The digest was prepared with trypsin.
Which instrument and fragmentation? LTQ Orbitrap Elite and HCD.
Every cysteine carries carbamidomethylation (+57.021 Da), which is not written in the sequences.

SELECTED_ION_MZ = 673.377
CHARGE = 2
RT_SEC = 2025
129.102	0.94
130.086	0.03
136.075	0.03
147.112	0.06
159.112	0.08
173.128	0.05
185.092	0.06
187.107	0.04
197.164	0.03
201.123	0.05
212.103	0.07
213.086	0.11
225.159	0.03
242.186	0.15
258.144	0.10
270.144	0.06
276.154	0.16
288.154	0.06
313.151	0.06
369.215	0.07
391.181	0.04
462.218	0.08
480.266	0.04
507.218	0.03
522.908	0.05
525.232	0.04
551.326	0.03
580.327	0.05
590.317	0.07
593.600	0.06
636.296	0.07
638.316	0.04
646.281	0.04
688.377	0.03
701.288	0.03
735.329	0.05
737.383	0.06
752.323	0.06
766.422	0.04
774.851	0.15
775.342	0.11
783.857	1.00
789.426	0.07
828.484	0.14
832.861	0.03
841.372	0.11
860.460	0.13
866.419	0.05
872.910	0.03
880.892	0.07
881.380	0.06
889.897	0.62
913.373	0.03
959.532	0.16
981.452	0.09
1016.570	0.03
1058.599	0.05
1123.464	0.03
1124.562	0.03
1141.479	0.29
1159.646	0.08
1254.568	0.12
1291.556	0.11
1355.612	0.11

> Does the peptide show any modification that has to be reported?
None.

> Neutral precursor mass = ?
1344.739 Da, from (m/z − 1.00728) × 2.

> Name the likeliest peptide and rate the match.
SVTVVATHGIFSK - high, 99%

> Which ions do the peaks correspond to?
147.112  y1
688.377  y6
789.426  y7
860.460  y8
959.532  y9
480.266  y9²⁺
1058.599  y10
1159.646  y11
580.327  y11²⁺
187.107  b2
288.154  b3
129.102  y1-H2O
130.086  y1-NH3
270.144  b3-H2O
369.215  b4-H2O
159.112  a2

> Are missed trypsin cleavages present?
Missed sites: 0.

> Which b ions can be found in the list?
b2 and b3.

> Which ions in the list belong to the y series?
y1, y6, y7, y8, y9, y10 and y11.